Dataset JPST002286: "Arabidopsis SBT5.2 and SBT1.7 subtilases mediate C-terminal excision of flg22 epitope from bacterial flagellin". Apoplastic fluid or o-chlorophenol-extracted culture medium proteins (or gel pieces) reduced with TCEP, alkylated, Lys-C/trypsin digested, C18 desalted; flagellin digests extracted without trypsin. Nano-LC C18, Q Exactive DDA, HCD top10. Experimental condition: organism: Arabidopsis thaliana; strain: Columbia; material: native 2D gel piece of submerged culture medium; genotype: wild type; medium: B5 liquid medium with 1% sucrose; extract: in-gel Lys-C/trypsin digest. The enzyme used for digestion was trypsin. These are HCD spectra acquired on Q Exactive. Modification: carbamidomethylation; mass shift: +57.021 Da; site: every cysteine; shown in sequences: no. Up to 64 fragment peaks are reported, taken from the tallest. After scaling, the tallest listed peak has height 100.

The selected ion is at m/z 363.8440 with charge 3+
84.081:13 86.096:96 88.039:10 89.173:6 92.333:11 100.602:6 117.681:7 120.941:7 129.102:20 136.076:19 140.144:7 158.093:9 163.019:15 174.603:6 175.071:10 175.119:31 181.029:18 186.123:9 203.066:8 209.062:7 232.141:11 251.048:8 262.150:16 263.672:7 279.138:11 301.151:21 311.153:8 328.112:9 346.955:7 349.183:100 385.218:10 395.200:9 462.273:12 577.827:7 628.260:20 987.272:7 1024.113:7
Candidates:
#1 GKDPDDLSSR, 0.99
Molecular formula: C43H72N14O19; Precursor mass error: +0.3 ppm; Bond coverage: 6 of 9; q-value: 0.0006; Precursor neutral mass: 1088.510 Da; Order taken from the database: G1-K2, P4-D6
Explained peaks:
mz,ion
175.119,y(1)
262.150,y(2)
349.183,y(3)
462.273,y(4)
186.123,b(2)
301.151,b(3)
628.260,b(6)
158.093,y(1)-NH3
175.071,internal-SS
328.112,internal-DPD
84.081,K-NH3 immonium
86.096,L/I immonium
88.039,D immonium